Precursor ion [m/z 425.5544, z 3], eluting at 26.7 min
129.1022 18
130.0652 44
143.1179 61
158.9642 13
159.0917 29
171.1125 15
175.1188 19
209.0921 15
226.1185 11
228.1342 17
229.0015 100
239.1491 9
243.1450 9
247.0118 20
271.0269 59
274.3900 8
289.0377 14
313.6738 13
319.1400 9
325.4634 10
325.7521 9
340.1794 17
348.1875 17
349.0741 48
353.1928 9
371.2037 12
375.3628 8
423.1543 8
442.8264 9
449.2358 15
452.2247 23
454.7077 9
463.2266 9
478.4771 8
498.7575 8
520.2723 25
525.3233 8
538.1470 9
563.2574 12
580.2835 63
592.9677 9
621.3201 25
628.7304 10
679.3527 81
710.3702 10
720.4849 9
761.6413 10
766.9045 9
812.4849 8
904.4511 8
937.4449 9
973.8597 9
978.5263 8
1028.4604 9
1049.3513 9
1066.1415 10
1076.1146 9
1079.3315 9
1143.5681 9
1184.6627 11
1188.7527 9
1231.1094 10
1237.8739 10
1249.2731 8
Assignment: NKQPWTATSNK
ID confidence: 0.99
Alternative assignments: -
Chemical formula: C55H87N17O18
Monoisotopic mass: 1273.6415 Da
Precursor error: -0.1 ppm
Cleavages seen: 6 of 10
Organism: Chlamydomonas reinhardtii
Precursor neutral mass: 1273.641 Da
Assigned peaks: y1-H2O+ = 129.1022 | imm(W) = 159.0917 | b2-NH3+ = 226.1185 | b2+ = 243.1450 | y3+ = 348.1875 | b3-H2O+ = 353.1928 | b3+ = 371.2037 | y4+ = 449.2358 | y5+ = 520.2723 | y6+ = 621.3201 | y8+ = 904.4511

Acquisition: organism=Chlamydomonas reinhardtii. The sample: material: soluble secretome of mating gametes; extract: SDS-PAGE gel slice, tryptic digest. Protein digestion was performed with trypsin. Data were collected on Orbitrap Fusion.